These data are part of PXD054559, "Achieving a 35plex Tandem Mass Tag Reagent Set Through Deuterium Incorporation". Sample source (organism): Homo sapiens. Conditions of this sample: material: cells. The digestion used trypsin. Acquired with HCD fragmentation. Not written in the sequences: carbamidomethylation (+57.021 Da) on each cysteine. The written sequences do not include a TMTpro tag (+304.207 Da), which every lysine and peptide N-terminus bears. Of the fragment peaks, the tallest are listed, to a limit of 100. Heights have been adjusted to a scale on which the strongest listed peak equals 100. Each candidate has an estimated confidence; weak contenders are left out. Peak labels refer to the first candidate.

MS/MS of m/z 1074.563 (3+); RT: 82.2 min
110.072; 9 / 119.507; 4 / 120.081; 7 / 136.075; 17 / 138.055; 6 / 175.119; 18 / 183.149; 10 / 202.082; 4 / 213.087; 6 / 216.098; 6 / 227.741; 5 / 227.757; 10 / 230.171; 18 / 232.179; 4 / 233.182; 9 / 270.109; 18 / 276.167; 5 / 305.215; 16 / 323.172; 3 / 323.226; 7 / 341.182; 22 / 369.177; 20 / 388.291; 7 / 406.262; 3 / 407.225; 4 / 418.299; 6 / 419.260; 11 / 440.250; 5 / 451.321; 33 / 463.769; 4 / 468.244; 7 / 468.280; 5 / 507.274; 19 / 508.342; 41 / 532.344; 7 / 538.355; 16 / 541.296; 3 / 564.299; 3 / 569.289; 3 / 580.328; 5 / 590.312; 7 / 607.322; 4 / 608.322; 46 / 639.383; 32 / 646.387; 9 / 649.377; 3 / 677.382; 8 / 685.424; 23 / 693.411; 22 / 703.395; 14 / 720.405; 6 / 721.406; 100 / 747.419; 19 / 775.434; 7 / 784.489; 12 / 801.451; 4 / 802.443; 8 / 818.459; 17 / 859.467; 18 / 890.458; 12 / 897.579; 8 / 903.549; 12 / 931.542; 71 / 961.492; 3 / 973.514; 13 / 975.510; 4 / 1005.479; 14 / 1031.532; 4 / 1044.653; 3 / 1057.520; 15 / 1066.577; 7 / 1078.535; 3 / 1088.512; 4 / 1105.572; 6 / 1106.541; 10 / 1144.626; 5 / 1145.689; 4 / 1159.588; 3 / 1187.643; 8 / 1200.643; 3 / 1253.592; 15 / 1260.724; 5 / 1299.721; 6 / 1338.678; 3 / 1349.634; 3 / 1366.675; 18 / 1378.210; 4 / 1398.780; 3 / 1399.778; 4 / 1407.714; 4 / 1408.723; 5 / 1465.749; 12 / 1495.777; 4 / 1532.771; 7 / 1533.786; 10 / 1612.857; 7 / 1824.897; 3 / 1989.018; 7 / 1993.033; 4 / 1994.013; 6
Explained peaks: y1 +K 451.32 | y2 +G 508.34 | y3 +M 639.38 | y4 +Y 802.44 | y5 +G 859.47 | y6 +N 973.51 | y8 +IT 1187.64 | b2 +SD 507.27 | b3 +T 608.32 | b4 +I 721.41 | b5 +P 818.46 | b6 +I 931.54 | b9 +PN[Deamidated]G 1200.64 | b10 +V 1299.72 | b11 +V 1398.78 | b3-H2O 590.31 | b4-H2O 703.40 | a3 580.33 | a4 693.41 | a6 903.55 | internal NS 202.08 | internal PN[Deamidated] 213.09 | internal TN 216.10 | internal PN[Deamidated]G 270.11 | internal PN[Deamidated]GV 369.18 | internal PN[Deamidated]GVV 468.24 | immonium Y 136.08 | tag ion 305.22 | b11 13C 1399.78
Assignment: SDTIPIPN[Deamidated]GVVTNNSGYITNGYMGK
Posterior probability: 95%
Modified residues: deamidation on N8 | Molecular formula: C129[13C]14H227N31[15N]4O46S | Share of listed intensity explained: 52% | Backbone bonds with an ion: 15 of 24 | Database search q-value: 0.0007 | From protein: FMR1-interacting protein NUFIP2 (NUFIP2, Q7Z417) | Protein's organism: Homo sapiens | Order taken from the database: S1-D2, P7-G9, T12-Y17, I18-T19